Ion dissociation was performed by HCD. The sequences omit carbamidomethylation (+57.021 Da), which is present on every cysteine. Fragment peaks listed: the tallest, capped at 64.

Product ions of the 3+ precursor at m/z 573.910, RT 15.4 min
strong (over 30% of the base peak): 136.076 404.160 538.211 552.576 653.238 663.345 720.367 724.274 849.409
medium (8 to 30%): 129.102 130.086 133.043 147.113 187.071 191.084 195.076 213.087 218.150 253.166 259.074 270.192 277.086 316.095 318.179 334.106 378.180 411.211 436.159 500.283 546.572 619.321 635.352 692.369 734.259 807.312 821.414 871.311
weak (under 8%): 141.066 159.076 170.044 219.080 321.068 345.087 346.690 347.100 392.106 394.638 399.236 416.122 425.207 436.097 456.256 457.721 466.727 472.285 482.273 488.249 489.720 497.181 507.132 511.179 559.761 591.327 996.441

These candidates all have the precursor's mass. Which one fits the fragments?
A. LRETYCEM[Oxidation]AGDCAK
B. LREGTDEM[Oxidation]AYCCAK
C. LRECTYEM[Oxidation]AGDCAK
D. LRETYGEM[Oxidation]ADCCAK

Candidate D. Number of matched b and y ions: 7 for A, 7 for B, 5 for C and 16 for D.

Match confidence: 0.99
Fragment annotation:
y1 +K	147.113
y2 +A	218.150
y3 +C	378.180
y4 +C	538.211
y5 +D	653.238
y6 +A	724.274
y7 +M[Oxidation]	871.311
y7++	436.159
b2 +LR	270.192
b3 +E	399.236
b4 +T	500.283
b5 +Y	663.345
b6 +G	720.367
b7 +E	849.409
b7++	425.207
b8 +M[Oxidation]	996.441
y1-H2O	129.102
y1-NH3	130.086
y7-CH4SO	807.312
y7-CH4SO++	404.160
b2-NH3	253.166
b4-H2O	482.273
b8-H2O++	489.720
a4	472.285
a5	635.352
a6	692.369
a7	821.414
precursor-CH4SO+++	552.576
internal-GE-CO	159.076
internal-GE	187.071
internal-M[Oxidation]A-CO	191.084
internal-M[Oxidation]A	219.080
internal-EM[Oxidation]-H2O	259.074
internal-EM[Oxidation]	277.086
internal-GEM[Oxidation]-H2O	316.095
internal-CC	321.068
internal-GEM[Oxidation]	334.106
internal-ADC	347.100
internal-CCA	392.106
internal-DCC	436.097
internal-ADCC	507.132
imm C(cam)	133.043
imm Y	136.076